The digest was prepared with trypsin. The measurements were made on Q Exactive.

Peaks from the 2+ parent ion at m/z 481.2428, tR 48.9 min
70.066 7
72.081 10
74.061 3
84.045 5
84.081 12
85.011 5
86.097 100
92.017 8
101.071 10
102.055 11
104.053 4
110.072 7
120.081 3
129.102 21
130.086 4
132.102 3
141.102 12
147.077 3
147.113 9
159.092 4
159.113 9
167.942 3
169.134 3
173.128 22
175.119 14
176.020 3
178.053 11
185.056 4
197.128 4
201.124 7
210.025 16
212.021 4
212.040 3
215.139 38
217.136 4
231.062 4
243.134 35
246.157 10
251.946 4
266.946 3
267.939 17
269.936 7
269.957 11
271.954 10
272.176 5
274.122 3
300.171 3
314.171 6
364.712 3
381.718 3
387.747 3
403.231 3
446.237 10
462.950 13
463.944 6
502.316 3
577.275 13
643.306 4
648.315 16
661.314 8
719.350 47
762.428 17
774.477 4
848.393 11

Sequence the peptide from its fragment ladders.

The precursor sits at m/z 481.2428 with charge 2+, so the neutral mass is 960.471 Da.

Reading the y ions from the C-terminus, with water plus a proton (19.018) as the start:
y1 175.119: +156.101 = R
y2 246.157: +71.038 = A
y4 446.237: +200.080 = possibly A + E
y5 577.275: +131.038 = M
y6 648.315: +71.040 = A
y7 719.350: +71.035 = A
y8 848.393: +129.043 = E
MH+ exceeds the last y ion by 113.09, corresponding to L/I

b series from the N-terminal end, starting value H+ (1.007):
b2 243.134: +242.127 = possibly E + L/I, or K + N
b3 314.171: +71.037 = A

That gives LEAAM<200.080>AR; these steps do not settle the rest. L = Leu or Ile.

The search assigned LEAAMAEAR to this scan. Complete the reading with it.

- AE: calculated 200.080, observed 200.080
Calculated mass 960.470 Da; observed 960.471 Da.

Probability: 99%
Matched peaks: [(84.05, "imm. E-H2O"), (86.10, "imm. L/I"), (102.06, "imm. E"), (104.05, "imm. M"), (175.12, "y1+"), (215.14, "a2+"), (243.13, "b2+"), (246.16, "y2+"), (274.12, "internal-AAM"), (314.17, "b3+"), (446.24, "y4+"), (577.28, "y5+"), (648.32, "y6+"), (719.35, "y7+"), (848.39, "y8+")]